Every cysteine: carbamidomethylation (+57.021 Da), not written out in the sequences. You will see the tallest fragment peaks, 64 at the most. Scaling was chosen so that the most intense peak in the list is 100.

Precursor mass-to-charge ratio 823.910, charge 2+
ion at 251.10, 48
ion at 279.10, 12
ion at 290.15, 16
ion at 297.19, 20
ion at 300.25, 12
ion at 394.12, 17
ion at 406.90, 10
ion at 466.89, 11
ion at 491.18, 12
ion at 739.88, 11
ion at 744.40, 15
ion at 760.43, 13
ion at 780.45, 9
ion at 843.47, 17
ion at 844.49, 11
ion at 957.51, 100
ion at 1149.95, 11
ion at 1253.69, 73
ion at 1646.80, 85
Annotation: 290.15 y2 +DR, 744.40 y6, 843.47 y7 +V, 957.51 y8 +N, 1253.69 y11 +PAK, 279.10 b2 +DY, 394.12 b3 +D, 491.18 b4 +P, 251.10 a2, 297.19 internal-PAK
Call: DYDPAKNVNNLLDR
Certainty: very strong, 99%
Elemental formula: C70H111N21O25
Calculated mass: 1645.8060 Da
Intensity explained: 66%
Cleavages seen: 7 of 13
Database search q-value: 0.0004
Source protein: Photosystem I P700 chlorophyll a apoprotein A1 (psaA, P17154)
Position in protein: 403-416
Observed mass: 1645.805 Da
Stretches of unproven order: D1-Y2, A5-K6, N9-L12, D13-R14

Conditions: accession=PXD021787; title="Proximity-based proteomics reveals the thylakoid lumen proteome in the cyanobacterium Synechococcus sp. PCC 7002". The study's record names Synechococcus sp. and Picosynechococcus sp. PCC 7002. APEX2 proximity labelling was used to map the thylakoid lumen proteome of the cyanobacterium Synechococcus sp. PCC 7002. Biotinylated proteins from cells expressing lumen-targeted PsbU-APEX2 were compared with those from cells expressing cytoplasmic GFP-APEX2 (two independent samples each) by label-free proteomics. Enzyme used for proteolysis: trypsin. Spectrometer: Q Exactive HF-X. Fragment m/z values are singly charged equivalents where a charge could be assigned, and as recorded otherwise.